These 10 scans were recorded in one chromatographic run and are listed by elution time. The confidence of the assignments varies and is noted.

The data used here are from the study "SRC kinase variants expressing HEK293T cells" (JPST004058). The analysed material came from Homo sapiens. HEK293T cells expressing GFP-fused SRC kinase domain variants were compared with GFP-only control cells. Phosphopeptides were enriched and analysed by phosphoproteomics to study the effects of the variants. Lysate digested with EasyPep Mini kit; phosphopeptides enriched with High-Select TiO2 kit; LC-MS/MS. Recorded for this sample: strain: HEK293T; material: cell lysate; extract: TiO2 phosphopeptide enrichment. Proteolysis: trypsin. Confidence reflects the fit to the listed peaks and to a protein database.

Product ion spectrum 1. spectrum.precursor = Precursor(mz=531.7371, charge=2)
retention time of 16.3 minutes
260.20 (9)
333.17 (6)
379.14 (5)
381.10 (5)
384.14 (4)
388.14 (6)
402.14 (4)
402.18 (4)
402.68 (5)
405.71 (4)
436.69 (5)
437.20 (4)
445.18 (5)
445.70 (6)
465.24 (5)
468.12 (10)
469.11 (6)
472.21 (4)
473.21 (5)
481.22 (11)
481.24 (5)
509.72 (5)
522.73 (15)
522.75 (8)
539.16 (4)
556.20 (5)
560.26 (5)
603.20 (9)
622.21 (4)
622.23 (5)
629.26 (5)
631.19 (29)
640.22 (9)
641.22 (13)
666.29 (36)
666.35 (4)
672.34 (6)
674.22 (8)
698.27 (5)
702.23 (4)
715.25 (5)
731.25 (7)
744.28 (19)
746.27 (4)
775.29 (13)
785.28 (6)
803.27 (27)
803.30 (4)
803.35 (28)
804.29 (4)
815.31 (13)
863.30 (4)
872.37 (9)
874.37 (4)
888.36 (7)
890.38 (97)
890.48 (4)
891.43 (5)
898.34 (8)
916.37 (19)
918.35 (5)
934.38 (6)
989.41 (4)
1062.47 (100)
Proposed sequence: TASHY(+79.97)YIK
How sure: highly likely
Lower-ranked matches: TASHYY(+79.97)IK (less likely)
Marked peaks under the best match:
| m/z | ion |
|---|---|
| 260.20 | y2 |
| 402.14 | b6++ |
| 402.18 | y5++ |
| 402.68 | y5++ isotope |
| 436.69 | y6-H2O++ |
| 472.21 | y7-H2O++ |
| 481.22 | y7++ |
| 522.73 | prec-H2O++ |
| 622.21 | b5-H2O |
| 631.19 | internal SHY(+79.97)Y |
| 640.22 | b5 |
| 666.29 | y4 |
| 785.28 | b6-H2O |
| 803.27 | b6 |
| 803.35 | y5 |
| 872.37 | y6-H2O |
| 888.36 | a7 |
| 890.38 | y6 |
| 898.34 | b7-H2O |
| 916.37 | b7 |
| 1062.47 | prec |

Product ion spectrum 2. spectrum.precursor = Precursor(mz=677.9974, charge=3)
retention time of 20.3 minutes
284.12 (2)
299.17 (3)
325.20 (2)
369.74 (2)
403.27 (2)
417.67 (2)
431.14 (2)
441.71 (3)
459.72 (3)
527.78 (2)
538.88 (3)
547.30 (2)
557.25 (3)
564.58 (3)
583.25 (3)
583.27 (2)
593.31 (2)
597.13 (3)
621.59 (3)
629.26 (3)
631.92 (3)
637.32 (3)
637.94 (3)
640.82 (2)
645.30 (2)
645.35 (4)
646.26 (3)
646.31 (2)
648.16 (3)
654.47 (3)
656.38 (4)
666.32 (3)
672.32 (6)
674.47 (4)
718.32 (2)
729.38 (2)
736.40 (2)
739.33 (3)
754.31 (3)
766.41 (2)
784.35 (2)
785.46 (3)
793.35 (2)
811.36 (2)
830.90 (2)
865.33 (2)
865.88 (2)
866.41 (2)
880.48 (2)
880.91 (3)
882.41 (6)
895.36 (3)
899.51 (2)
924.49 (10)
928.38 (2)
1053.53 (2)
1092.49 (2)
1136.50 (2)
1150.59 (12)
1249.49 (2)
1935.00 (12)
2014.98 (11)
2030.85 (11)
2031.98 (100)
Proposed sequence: KRSS(+79.97)ITEPEGPNGPNIQK
How sure: about even
Lower-ranked matches: KRS(+79.97)SITEPEGPNGPNIQK (less likely); KRSSIT(+79.97)EPEGPNGPNIQK (less likely)
Marked peaks under the best match:
| m/z | ion |
|---|---|
| 441.71 | b7++ |
| 583.27 | b10++ |
| 645.35 | prec-H3PO4+++ |
| 656.38 | y6 |
| 672.32 | prec-NH3+++ |
| 830.90 | y15++ |
| 865.88 | y16-NH3++ |
| 882.41 | b7 |
| 924.49 | y9 |
| 1053.53 | y10 |
| 1150.59 | y11 |

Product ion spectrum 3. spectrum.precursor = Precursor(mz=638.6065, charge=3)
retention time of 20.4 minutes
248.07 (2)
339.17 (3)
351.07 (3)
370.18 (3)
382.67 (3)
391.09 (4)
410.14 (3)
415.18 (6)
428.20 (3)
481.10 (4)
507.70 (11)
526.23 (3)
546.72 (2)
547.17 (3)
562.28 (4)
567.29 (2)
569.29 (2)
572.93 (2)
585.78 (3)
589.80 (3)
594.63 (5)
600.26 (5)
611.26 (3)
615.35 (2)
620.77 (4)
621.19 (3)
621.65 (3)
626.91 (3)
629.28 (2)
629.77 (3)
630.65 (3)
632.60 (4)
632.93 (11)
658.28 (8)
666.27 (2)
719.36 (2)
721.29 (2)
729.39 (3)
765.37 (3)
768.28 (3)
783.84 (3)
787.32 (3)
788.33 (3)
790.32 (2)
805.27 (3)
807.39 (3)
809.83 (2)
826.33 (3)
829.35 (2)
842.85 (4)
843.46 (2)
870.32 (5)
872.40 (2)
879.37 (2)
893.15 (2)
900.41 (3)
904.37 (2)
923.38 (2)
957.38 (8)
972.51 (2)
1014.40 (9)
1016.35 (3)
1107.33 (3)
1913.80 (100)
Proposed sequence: DQREEELGEY(+79.97)YM(+15.99)KK
How sure: about even
Lower-ranked matches: DQREEELGEYY(+79.97)M(+15.99)KK (less likely)
Marked peaks under the best match:
| m/z | ion |
|---|---|
| 507.70 | y7++ |
| 600.26 | y13+++ |
| 632.60 | prec-H2O+++ |
| 632.93 | prec-NH3+++ |
| 658.28 | b5 |
| 787.32 | b6 |
| 900.41 | b7 |
| 957.38 | y6 |
| 1014.40 | y7 |
| 1913.80 | prec |

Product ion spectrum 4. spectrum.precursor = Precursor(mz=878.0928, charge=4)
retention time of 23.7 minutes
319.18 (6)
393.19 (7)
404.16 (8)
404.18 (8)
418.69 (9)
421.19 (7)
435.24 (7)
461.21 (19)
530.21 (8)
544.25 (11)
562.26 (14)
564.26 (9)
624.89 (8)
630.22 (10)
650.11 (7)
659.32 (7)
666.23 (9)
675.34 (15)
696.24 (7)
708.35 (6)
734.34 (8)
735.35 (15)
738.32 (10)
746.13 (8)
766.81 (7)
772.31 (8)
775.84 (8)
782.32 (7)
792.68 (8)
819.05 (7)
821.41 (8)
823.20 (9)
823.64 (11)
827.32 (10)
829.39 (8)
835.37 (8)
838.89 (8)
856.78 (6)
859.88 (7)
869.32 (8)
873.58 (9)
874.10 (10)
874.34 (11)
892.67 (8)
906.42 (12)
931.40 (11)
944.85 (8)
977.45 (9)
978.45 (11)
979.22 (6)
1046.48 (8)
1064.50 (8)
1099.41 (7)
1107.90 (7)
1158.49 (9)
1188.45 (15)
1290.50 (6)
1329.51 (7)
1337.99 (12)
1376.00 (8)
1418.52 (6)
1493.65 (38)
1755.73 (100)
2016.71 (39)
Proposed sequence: AAEAHVDAHY(+79.97)Y(+79.97)EQNEQPTGTC(+57.02)AAC(+57.02)ITGDNR
How sure: highly likely
Marked peaks:
| m/z | ion |
|---|---|
| 404.16 | internal TC(+57.02)AA |
| 404.18 | y3 |
| 461.21 | y4 |
| 544.25 | y5-H2O |
| 562.26 | y5 |
| 630.22 | b15+++ |
| 675.34 | y6 |
| 738.32 | y14-H2O++ |
| 835.37 | y7 |
| 873.58 | prec-H2O++++ |
| 906.42 | y8 |
| 944.85 | b15++ |
| 977.45 | y9 |
| 1099.41 | b18-NH3++ |
| 1107.90 | b18++ |
| 1329.51 | b23-NH3++ |
| 1337.99 | b23++ |
| 1493.65 | y14 |
| 2016.71 | b16 |

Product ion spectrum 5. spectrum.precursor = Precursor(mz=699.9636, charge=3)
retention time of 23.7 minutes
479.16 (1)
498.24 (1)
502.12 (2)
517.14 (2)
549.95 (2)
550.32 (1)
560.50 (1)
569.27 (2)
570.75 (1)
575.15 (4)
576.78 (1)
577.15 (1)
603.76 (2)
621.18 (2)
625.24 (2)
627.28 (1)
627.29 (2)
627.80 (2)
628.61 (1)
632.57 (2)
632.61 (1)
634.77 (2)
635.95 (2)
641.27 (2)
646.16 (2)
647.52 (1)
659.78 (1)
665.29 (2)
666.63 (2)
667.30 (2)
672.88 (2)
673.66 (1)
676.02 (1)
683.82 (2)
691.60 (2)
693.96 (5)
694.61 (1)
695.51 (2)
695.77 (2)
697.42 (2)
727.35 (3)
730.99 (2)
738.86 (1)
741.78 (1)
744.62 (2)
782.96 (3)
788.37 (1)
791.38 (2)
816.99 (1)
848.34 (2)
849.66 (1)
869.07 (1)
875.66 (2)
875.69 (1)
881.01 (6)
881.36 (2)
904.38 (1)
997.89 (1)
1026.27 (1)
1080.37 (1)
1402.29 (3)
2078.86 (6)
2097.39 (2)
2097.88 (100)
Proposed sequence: DSAY(+79.97)QSITHY(+79.97)RPVSASR
How sure: highly likely
Marked peaks:
| m/z | ion |
|---|---|
| 517.14 | b4 |
| 576.78 | y9++ |
| 627.29 | y10++ |
| 627.80 | y10++ isotope |
| 667.30 | prec-H3PO4+++ |
| 693.96 | prec-H2O+++ |
| 727.35 | y12++ |
| 741.78 | b11++ |
| 791.38 | y13++ |
| 904.38 | y14-NH3++ |
| 2097.88 | prec |

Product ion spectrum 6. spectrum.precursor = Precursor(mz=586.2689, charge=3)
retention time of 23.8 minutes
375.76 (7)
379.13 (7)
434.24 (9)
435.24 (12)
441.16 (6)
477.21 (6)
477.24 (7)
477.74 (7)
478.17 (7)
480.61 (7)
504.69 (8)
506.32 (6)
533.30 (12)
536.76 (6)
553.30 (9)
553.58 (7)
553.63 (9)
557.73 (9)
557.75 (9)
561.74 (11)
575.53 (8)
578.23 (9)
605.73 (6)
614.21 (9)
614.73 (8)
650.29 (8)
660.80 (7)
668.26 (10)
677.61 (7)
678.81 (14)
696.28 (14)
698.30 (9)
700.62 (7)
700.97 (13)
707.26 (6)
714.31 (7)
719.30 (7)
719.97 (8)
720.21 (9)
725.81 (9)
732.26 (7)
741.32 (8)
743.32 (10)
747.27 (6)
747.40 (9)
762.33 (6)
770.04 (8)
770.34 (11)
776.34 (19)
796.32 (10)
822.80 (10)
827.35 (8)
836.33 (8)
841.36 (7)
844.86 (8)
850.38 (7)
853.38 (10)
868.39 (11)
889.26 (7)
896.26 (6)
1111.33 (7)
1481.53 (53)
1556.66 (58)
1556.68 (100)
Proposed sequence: TVAEGHGDTLY(+79.97)VGTTR
How sure: almost certain
Marked peaks:
| m/z | ion |
|---|---|
| 434.24 | y4 |
| 533.30 | y5 |
| 650.29 | y11++ |
| 678.81 | y12++ |
| 741.32 | b14++ |
| 743.32 | y13++ |
| 770.34 | y14-NH3++ |
| 776.34 | y6 |
| 850.38 | b9-H2O |
| 868.39 | b9 |
| 1556.68 | y14 |

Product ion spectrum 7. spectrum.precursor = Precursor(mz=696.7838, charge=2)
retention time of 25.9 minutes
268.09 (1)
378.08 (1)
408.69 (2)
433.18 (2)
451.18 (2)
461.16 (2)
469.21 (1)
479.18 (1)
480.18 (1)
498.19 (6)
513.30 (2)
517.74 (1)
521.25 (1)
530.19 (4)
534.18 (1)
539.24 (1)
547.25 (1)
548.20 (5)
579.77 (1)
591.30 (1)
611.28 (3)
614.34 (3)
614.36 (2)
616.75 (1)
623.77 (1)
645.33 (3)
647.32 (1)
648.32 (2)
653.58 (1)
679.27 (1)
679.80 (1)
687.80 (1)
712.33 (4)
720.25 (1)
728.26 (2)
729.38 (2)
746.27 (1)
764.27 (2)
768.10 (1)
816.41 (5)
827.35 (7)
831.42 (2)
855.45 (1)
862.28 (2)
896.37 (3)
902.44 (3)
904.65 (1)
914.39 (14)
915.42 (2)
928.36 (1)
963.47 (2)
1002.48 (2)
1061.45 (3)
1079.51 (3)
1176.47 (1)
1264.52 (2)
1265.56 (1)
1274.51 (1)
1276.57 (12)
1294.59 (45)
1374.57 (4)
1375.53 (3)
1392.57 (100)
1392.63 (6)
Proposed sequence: ESDFSDTLS(+79.97)PSK
How sure: more likely than not
Lower-ranked matches: ESDFSDTLSPS(+79.97)K (less likely)
Marked peaks under the best match:
| m/z | ion |
|---|---|
| 451.18 | a4 |
| 461.16 | b4-H2O |
| 479.18 | b4 |
| 480.18 | y4-H2O |
| 498.19 | y4 |
| 513.30 | y5-H3PO4 |
| 548.20 | b5-H2O |
| 611.28 | y5 |
| 614.36 | y6-H3PO4 |
| 712.33 | y6 |
| 729.38 | y7-H3PO4 |
| 764.27 | b7-H2O |
| 816.41 | y8-H3PO4 |
| 827.35 | y7 |
| 896.37 | y8-H2O |
| 914.39 | y8 |
| 963.47 | y9-H3PO4 |
| 1061.45 | y9 |
| 1176.47 | y10 |

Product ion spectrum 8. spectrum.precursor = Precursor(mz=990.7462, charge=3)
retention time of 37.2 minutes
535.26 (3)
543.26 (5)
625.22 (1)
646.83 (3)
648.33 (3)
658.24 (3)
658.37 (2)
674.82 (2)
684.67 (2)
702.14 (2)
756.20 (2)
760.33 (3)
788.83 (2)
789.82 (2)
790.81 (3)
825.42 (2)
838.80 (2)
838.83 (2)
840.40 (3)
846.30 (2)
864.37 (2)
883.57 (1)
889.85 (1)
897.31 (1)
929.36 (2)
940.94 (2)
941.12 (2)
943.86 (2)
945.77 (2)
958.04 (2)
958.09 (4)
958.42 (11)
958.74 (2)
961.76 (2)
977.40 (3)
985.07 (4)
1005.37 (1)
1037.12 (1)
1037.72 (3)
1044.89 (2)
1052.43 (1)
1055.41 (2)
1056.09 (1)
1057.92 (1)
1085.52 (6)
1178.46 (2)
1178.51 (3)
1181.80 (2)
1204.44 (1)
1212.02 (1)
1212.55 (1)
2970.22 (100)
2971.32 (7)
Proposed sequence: LSEERTEDTDC(+57.02)DGS(+79.97)PLPEYFTEATK
How sure: about even
Marked peaks:
| m/z | ion |
|---|---|
| 543.26 | y9++ |
| 648.33 | y11++ |
| 760.33 | y13++ |
| 958.09 | prec-H3PO4+++ |
| 958.42 | prec-H3PO4+++ isotope |
| 985.07 | prec-NH3+++ |
| 1085.52 | y9 |
| 1178.46 | y20++ |
| 2970.22 | prec |

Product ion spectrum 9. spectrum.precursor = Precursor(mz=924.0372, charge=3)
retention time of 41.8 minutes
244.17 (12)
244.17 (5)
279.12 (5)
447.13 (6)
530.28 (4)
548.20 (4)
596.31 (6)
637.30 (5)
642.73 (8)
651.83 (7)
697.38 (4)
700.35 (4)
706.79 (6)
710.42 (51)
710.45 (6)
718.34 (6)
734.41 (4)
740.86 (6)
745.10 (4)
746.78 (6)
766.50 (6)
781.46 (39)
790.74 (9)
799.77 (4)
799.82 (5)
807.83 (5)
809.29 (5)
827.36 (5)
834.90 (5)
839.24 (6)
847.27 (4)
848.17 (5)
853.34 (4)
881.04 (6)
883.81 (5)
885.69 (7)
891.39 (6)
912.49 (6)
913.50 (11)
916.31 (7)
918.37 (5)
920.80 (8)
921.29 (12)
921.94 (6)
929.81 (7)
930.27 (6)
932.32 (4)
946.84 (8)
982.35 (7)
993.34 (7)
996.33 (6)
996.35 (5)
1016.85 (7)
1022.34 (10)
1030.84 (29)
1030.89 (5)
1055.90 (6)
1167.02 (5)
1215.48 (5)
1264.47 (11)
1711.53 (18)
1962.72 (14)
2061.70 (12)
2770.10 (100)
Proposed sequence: EDDSKDNDSESDY(+79.97)MFMAPGAGAIPK
How sure: highly likely
Marked peaks:
| m/z | ion |
|---|---|
| 244.17 | y2 |
| 279.12 | b5-H2O++ |
| 447.13 | b4 |
| 530.28 | y11++ |
| 710.42 | y8 |
| 781.46 | y9 |
| 790.74 | b13++ |
| 847.27 | b14-H2O++ |
| 891.39 | prec-H3PO4+++ |
| 912.49 | y10 |
| 918.37 | prec-NH3+++ |
| 920.80 | b15-H2O++ |
| 921.29 | b15-NH3++ |
| 929.81 | b15++ |
| 1022.34 | b17-NH3++ |
| 1030.84 | b17++ |
| 1711.53 | b14 |
| 2770.10 | prec |

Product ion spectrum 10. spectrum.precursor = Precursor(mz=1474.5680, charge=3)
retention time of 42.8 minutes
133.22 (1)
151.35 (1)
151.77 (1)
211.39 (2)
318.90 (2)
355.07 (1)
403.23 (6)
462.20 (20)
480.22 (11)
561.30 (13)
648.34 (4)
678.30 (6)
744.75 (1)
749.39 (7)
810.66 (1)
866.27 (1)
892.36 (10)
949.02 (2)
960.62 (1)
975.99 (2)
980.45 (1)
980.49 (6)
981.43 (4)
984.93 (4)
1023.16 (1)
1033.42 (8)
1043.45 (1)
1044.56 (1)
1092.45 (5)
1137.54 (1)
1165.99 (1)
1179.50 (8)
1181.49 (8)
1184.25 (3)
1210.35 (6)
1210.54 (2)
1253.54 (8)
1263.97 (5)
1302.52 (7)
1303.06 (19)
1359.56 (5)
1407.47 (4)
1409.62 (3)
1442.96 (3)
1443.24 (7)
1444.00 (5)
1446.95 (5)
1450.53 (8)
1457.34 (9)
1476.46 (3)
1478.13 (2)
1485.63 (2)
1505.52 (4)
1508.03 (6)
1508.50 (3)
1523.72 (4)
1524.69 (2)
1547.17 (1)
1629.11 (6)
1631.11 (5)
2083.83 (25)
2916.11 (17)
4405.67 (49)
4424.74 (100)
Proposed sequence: TQSYPTDWS(+79.97)DDESNNPFSSTDANGDSNPFDDDATSGTEVR
How sure: less likely
Lower-ranked matches: TQSYPTDWSDDES(+79.97)NNPFSSTDANGDSNPFDDDATSGTEVR (less likely); TQS(+79.97)YPTDWSDDESNNPFSSTDANGDSNPFDDDATSGTEVR (less likely); T(+79.97)QSYPTDWSDDESNNPFSSTDANGDSNPFDDDATSGTEVR (less likely)
Marked peaks under the best match:
| m/z | ion |
|---|---|
| 403.23 | y3 |
| 462.20 | b4-H2O |
| 561.30 | y5 |
| 648.34 | y6 |
| 678.30 | b6 |
| 749.39 | y7 |
| 1033.42 | y20-NH3++ |
| 1092.45 | y21++ |
| 1179.50 | y23++ |
| 1409.62 | y13 |
| 1505.52 | b12 |